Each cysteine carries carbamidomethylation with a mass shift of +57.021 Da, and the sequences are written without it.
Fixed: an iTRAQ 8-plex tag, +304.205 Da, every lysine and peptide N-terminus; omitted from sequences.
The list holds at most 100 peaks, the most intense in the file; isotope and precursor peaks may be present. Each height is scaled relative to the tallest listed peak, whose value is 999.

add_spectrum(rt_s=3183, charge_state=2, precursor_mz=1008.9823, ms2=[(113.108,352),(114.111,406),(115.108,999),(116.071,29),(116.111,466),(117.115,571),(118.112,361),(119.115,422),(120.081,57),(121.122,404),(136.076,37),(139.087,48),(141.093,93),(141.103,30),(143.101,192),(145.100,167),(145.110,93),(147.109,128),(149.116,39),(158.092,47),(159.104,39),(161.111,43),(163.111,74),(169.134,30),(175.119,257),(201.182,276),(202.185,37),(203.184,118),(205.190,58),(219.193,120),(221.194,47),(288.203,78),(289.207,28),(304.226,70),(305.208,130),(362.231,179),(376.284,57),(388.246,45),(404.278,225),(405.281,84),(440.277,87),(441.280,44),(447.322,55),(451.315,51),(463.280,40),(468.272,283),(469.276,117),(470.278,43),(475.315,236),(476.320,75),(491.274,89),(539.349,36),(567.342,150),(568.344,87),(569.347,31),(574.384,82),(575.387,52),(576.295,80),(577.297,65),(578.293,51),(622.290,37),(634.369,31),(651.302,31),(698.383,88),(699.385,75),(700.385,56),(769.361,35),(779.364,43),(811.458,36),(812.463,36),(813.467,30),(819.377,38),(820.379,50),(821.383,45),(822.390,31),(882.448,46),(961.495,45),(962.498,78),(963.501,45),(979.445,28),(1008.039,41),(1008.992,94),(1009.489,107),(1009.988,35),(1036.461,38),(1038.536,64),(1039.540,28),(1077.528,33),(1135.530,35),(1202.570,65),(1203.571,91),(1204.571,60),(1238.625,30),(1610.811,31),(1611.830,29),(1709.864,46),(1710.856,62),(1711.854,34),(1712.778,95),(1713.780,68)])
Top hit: GECQAEGVLFFQGDR 99%
Modifications: only the fixed ones; Chemical formula: C80[13C]7H133N24[15N]O28S; Error: -8.8 ppm; Explained intensity: 49%; Backbone bonds with an ion: 10 of 14; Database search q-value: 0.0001; Protein match: Hemopexin (HPX, P02790); Protein positions: 152-166
Peak assignments:
mz,ion
175.119,y1
622.290,y5
769.361,y6
882.448,y7
1038.536,y9
1238.625,y11
362.231,b1
491.274,b2
651.302,b3
779.364,b4
979.445,b6
1036.461,b7
1135.530,b8
158.092,y1-NH3
819.377,y14-H2O++
463.280,a2
1008.992,prec++
113.108,tag reporter
114.111,tag reporter
115.108,tag reporter
116.111,tag reporter
117.115,tag reporter
118.112,tag reporter
119.115,tag reporter
121.122,tag reporter
1009.489,prec++ M+1
1009.988,prec++ M+2
1039.540,y9 M+1

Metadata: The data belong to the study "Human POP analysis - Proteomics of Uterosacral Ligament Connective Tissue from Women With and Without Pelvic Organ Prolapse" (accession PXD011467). Species: Homo sapiens. Conditions of this sample: material: uterosacral ligament connective tissue. Proteins were proteolysed with trypsin. The instrument was Q Exactive.